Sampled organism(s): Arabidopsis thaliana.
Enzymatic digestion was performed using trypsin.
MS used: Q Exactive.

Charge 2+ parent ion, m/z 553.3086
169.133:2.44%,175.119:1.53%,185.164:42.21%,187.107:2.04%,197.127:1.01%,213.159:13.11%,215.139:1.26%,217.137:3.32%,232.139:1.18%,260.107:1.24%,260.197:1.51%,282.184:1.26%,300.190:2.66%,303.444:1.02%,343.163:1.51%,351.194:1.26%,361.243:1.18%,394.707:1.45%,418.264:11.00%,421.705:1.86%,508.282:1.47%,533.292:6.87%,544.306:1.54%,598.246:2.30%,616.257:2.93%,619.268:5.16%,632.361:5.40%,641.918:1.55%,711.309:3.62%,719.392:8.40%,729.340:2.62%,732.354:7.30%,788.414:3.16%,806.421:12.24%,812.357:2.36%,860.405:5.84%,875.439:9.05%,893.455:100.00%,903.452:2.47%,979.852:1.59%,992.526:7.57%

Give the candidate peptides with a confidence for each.
LVSSSVDGTIK - 99%

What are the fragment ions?
a2 at 185.164, int(VS) at 187.107, int(TI-H2O) at 197.127, b2 at 213.159, int(TI) at 215.139, y2 at 260.197, b3-H2O at 282.184, b3 at 300.190, y7-H2O(2+) at 351.194, y3 at 361.243, y8-H2O(2+) at 394.707, y4 at 418.264, y5 at 533.292, precursor-H2O(2+) at 544.306, y6 at 632.361, y7 at 719.392, y8-H2O at 788.414, y8 at 806.421, y9-H2O at 875.439, y9 at 893.455, y10 at 992.526

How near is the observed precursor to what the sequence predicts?
Theory gives m/z 553.3086; the error is then 0.0 ppm.

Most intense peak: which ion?
The peak at m/z 893.455 comes from y9, that is, the last 9 residues (SSSVDGTIK), charge 1+.

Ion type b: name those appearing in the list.
b2 and b3.